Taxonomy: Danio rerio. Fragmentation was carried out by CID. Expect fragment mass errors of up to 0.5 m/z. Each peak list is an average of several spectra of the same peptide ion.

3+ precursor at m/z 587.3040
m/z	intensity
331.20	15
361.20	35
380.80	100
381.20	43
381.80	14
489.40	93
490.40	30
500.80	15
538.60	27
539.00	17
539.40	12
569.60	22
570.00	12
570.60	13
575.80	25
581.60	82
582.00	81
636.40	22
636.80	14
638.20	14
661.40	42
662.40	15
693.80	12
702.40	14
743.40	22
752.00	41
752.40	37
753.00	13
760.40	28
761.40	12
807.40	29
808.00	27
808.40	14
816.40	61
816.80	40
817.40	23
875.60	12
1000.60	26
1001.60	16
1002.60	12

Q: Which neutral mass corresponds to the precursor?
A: Multiplying (m/z − 1.00728) by 3 gives a neutral mass of 1758.890 Da.

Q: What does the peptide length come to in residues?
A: It has 15 residues.

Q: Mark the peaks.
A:
489.40  y3
661.40  y5
331.20  y5 2+
760.40  y6
380.80  y6 2+
875.60  y7
702.40  y12 2+
752.00  y13 2+
816.40  y14 2+
1000.60  b9
636.40  b12 2+
570.00  b11-H2O 2+
807.40  b14 2+ or y14-H2O 2+
581.60  prec-H2O 3+
490.40  y3 M+1
662.40  y5 M+1
761.40  y6 M+1
1001.60  b9 M+1

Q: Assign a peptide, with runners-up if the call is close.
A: KEVKEEAADVGDWRK
Assignment confidence: secure

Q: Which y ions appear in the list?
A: y3, y5, y6, y7, y12, y13 and y14.